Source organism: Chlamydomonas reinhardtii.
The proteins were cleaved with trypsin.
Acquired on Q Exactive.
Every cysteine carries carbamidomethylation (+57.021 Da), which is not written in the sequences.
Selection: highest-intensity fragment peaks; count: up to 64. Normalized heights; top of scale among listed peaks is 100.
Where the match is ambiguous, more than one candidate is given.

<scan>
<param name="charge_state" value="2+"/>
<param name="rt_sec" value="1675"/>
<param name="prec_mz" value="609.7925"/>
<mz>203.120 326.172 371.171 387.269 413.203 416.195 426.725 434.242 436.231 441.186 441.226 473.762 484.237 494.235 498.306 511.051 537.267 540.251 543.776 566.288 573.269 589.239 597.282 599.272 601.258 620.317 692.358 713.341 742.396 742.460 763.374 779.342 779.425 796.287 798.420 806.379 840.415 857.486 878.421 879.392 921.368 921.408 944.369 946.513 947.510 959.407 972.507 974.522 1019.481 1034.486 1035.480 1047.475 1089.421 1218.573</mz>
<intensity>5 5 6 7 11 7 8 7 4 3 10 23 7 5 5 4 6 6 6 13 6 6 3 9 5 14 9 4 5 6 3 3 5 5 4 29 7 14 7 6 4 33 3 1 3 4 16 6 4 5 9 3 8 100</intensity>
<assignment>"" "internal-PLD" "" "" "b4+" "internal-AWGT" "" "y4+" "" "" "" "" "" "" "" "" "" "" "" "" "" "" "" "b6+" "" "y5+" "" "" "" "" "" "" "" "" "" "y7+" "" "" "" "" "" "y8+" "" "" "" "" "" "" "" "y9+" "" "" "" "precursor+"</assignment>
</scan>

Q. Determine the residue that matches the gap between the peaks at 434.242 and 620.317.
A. It works out to 186.075, which fits tryptophan (W) (residue mass 186.079).

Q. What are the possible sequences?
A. SPLDDAWGTTR (99%)
Looks chimeric with: NMDDNIQVLR (2+), giving y3+ 387.269, y6+ 742.460, y7+ 857.486, y8+ 972.507